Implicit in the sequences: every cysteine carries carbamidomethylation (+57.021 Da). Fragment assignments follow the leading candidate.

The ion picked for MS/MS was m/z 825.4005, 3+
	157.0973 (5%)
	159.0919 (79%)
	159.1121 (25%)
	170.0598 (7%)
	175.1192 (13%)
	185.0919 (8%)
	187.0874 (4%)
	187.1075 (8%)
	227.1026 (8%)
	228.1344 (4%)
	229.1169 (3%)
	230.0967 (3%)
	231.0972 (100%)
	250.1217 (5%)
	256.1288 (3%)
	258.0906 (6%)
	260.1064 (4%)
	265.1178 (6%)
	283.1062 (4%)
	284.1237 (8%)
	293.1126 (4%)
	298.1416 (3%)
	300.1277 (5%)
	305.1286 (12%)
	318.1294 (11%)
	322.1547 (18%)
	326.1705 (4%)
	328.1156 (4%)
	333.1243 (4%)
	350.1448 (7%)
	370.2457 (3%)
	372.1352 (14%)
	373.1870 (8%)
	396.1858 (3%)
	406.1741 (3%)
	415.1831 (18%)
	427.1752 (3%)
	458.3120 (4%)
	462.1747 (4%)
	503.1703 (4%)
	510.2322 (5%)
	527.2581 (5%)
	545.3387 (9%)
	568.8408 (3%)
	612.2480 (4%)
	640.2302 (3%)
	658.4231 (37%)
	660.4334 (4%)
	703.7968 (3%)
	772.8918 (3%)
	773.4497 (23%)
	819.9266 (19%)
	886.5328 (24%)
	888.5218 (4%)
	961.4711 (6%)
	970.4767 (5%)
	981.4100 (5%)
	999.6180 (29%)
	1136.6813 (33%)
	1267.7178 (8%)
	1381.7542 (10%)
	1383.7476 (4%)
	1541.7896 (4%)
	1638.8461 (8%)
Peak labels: 175.12 [y1 +R]; 458.31 [y4 +ALV]; 545.34 [y5 +S]; 658.42 [y6 +L]; 773.45 [y7 +D]; 886.53 [y8 +L]; 999.62 [y9 +L]; 1136.68 [y10 +H]; 568.84 [y10^2]; 1267.72 [y11 +M]; 1381.75 [y12 +N]; 1541.79 [y13 +C]; 1638.85 [y14 +P]; 819.93 [y14^2]; 187.11 [b2 +SV]; 373.19 [b3 +W]; 370.25 [y3-NH3]; 961.47 [y17-NH3^2]; 159.11 [a2]; 229.12 [int. LD]; 230.10 [int. PC-CO]; 258.09 [int. PC]; 265.12 [int. YE-CO]; 293.11 [int. YE]; 372.14 [int. NPC]; 503.17 [int. PCNM]; 640.23 [int. PCNMH]; 159.09 [imm(W)]
Ranking:
- SVWYEGNPCNMHLLDLSALVR (prob. 0.99)
PTMs: only the fixed ones | Intensity explained: 57% | Cleavages seen: 14 of 20 | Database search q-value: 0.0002 | From protein: dihydroxy-acid dehydratase (MMYC01_201742, A0A175WD94) | Location: 81-101 | Observed mass: 2473.180 Da | Specificity: one end was not made by the enzyme | Order not fixed by the main ion series: S1-V2, Y4-N7, A18-V20

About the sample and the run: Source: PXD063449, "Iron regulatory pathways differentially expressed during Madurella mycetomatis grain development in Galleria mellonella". The material is from Madurella mycetomatis. Recorded for this sample: strain: MM55; material: mycelia; treatment: iron limitation; time: 7 days; medium: iron-deplete yeast nitrogen base with glucose and glutamine, pH 6.5; extract: SDS lysate, FASP tryptic digest. Cleaved with trypsin. Peptides were fragmented with HCD and the spectra were recorded on Q Exactive.